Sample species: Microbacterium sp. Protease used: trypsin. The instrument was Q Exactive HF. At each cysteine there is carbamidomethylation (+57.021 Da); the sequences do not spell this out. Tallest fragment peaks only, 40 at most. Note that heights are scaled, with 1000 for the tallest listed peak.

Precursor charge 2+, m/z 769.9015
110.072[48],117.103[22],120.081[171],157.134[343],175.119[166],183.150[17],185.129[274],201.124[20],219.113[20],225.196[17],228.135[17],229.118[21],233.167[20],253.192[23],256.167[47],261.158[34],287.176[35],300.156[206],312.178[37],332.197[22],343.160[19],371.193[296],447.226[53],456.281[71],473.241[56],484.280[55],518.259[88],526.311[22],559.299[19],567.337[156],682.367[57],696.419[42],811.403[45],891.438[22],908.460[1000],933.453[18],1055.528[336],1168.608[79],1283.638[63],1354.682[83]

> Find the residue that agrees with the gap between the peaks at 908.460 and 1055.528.
The distance between the peaks is 147.068, which fits the residue mass of phenylalanine (F), 147.068.

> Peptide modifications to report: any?
Nope.

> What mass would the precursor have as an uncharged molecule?
The value is 1537.788 Da, the product of (m/z − 1.00728) and 2.

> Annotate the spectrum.
- y1, 175.119
- y2, 312.178
- y5, 567.337
- y6, 682.367
- y7, 811.403
- y8, 908.460
- y9, 1055.528
- y10, 1168.608
- y11, 1283.638
- y12, 1354.682
- b2, 185.129
- b3, 256.167
- b4, 371.193
- b5, 484.280
- y8-NH3, 891.438
- a2, 157.134
- a5, 456.281
- internal DL-CO, 201.124
- internal DL, 229.118
- internal LF-CO, 233.167
- internal LF, 261.158
- internal IAD, 300.156
- internal ADLF, 447.226
- internal DLFP, 473.241
- Imm-H, 110.072
- Imm-F, 120.081

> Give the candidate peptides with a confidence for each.
AIADLFPEDAALHR
Assignment confidence: confident

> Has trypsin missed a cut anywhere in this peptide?
Zero missed sites.

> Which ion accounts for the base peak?
At m/z 908.460 the ion is y8, which denotes the last 8 residues (PEDAALHR), charge 1+.

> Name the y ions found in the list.
y1, y2, y5, y6, y7, y8, y9, y10, y11 and y12.